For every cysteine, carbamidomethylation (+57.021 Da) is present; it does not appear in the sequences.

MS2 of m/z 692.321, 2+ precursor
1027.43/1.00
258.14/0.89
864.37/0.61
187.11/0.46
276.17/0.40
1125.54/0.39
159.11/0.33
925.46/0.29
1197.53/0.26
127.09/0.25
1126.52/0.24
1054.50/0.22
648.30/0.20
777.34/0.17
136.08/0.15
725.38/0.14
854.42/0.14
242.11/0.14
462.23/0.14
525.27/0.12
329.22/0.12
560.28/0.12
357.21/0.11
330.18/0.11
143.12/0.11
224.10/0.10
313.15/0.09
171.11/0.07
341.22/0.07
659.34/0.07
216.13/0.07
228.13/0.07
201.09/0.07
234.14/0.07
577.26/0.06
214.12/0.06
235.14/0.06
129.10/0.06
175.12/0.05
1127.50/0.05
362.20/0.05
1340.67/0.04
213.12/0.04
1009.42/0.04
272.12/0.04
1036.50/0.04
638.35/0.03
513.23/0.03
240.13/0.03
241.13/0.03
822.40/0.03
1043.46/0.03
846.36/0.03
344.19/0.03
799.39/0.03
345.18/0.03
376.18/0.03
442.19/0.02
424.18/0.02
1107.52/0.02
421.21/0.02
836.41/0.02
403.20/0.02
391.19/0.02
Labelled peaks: 175.12 y1; 276.17 y2; 391.19 y3; 462.23 y4; 577.26 y5; 648.30 y6; 777.34 y7; 864.37 y8; 1027.43 y9; 1197.53 y11; 187.11 b2; 258.14 b3; 357.21 b4; 846.36 y8-H2O; 1009.42 y9-H2O; 240.13 b3-H2O; 159.11 a2; 329.22 a4; 143.12 internal VA-CO; 171.11 internal VA; 201.09 internal EA; 421.21 internal AVYS; 136.08 immonium Y
Shortlist: {"SVAVYSEADADTR": "99%"}
Modifications: none
Chemical formula: C57H90N16O24
Intensity explained: 60%
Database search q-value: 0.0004
Observed mass: 1382.627 Da
Order taken from the database: S1-V2

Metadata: The sample was prepared from Pseudomonas aeruginosa BWHPSA046. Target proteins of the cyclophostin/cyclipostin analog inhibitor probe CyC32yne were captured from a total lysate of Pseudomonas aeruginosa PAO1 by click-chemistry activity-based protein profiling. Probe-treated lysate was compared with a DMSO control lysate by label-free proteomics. The protease used was trypsin. Recorded on Q Exactive Plus. The peak lists were processed by MaxQuant, which moves fragments of known charge to their 1+ m/z.